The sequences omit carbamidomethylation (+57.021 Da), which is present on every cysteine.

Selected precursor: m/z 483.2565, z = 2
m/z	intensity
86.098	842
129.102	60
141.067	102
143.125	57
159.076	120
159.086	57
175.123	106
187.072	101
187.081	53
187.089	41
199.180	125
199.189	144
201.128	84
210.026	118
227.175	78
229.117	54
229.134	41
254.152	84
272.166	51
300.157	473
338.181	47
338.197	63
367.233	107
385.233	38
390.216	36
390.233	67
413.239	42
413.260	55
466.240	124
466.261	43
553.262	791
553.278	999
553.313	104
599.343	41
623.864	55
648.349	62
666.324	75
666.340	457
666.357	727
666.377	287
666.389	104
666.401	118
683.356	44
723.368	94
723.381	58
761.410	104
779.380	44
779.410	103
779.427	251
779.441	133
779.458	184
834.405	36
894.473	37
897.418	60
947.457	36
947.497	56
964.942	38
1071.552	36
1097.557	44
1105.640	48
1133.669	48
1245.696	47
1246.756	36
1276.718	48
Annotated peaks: {"y2": 338.181, "y3": 466.240, "y4": 553.278, "y5": 666.357, "y6": 779.441, "y7": 894.473, "b2": 187.072, "b3": 300.157, "b4": 413.239, "y5-H2O": 648.349, "a2": 159.076, "internal LL-CO": 199.180, "internal LL": 227.175, "internal DL": 229.117, "immonium L/I": 86.098}
Possible sequences:
1) ADLLSQYR: 99%
Mods: none
Precursor mass error: +0.7 ppm
Explained intensity: 45%
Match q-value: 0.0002
Protein match: Leucine--tRNA ligase (leuS, A0ABM9GV63)
Taxon: Streptomyces globisporus
Neutral mass: 964.498 Da
Order not fixed by the main ion series: Y7-R8

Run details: The sample analysed here came from Streptomyces globisporus. Streptomyces isolates from the rhizosphere of wild medicinal plants are screened for novel bioactive compounds, with shotgun proteomics used to support discovery and characterization. Isolates were grown in ISP-4 broth for three days and their intracellular proteins were profiled. Sample details: material: mycelium; setting: rhizosphere isolate of wild medicinal plants; medium: ISP-4 broth; time: 3 days growth; extract: intracellular proteins, tryptic digest. The sample was digested using trypsin. Spectrometer: TripleTOF 5600.